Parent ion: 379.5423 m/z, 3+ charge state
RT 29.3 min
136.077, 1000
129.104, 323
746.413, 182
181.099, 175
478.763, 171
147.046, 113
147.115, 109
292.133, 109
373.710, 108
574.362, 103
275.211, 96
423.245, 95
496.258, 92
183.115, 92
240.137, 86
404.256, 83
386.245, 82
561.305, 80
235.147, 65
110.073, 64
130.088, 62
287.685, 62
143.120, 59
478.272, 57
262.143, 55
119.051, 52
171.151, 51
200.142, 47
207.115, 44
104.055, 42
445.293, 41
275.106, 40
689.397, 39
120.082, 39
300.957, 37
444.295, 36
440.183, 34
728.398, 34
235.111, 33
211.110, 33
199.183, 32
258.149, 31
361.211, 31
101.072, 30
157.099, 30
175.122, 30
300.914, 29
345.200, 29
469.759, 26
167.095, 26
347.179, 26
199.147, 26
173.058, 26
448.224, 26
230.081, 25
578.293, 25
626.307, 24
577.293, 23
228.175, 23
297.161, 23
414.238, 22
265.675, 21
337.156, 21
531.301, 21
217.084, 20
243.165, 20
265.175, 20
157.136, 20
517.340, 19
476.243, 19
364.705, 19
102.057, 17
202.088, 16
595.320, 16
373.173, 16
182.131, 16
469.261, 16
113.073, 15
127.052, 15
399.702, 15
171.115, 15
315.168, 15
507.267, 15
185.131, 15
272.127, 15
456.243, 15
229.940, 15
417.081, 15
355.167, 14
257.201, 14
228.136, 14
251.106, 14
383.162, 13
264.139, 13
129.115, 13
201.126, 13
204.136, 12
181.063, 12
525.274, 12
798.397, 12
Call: YQVGDGIEKK (99%)
Calculated monoisotopic mass: 1135.5873 Da
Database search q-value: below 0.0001
Residues whose order the peaks leave open: Y1-Q2
Peak assignments: 101.072 imm. Q; 102.057 imm. E; 129.104 y(1)-H2O; 130.088 y(1)-NH3; 136.077 imm. Y; 143.120 internal GI-CO; 147.115 y(1); 157.099 internal VG; 171.115 internal GI; 173.058 internal GD; 200.142 internal QV-CO; 228.136 internal QV; 230.081 internal GDG; 240.137 internal EK-H2O; 257.201 y(2)-H2O; 258.149 internal EK; 264.139 a(2); 272.127 internal VGD; 275.106 b(2)-NH3; 275.211 y(2); 287.685 y(5)^2; 292.133 b(2); 345.200 y(6)^2; 364.705 y(7)-H2O^2; 373.710 y(7)^2; 386.245 y(3)-H2O; 404.256 y(3); 414.238 y(8)-H2O^2; 423.245 y(8)^2; 448.224 b(4); 478.272 y(9)-H2O^2; 478.763 y(9)-NH3^2; 517.340 y(4); 574.362 y(5); 689.397 y(6); 728.398 y(7)-H2O; 746.413 y(7)

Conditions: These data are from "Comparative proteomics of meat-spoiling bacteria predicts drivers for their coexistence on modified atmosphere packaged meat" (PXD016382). Sample details: material: bacterial cells; medium: meat simulation medium; time: exponential growth phase. Proteins were subjected to digestion with trypsin. Mass spectrometer: Q Exactive HF-X. Fragmentation method: HCD.